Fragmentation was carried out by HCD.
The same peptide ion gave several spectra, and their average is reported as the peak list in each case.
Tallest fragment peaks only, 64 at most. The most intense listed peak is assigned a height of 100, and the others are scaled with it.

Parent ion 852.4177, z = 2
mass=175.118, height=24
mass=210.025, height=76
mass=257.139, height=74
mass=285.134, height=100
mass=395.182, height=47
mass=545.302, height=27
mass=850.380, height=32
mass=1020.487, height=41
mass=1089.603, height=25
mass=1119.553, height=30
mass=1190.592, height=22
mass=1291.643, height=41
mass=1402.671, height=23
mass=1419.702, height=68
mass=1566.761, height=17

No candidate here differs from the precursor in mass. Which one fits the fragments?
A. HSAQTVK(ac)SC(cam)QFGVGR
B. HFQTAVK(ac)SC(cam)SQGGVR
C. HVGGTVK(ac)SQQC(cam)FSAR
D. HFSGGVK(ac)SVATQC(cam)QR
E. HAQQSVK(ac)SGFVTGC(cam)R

B. The counts of b and y ions that match are 2 for A, 9 for B, 2 for C, 5 for D and 2 for E.

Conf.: confident
Peak identities:
y1: 175.118
a2: 257.139
b2: 285.134
b3-H2O: 395.182
y8: 850.380
y9: 1020.487
y10: 1119.553
y11: 1190.592
y12: 1291.643
y13-NH3: 1402.671
y13: 1419.702
y14: 1566.761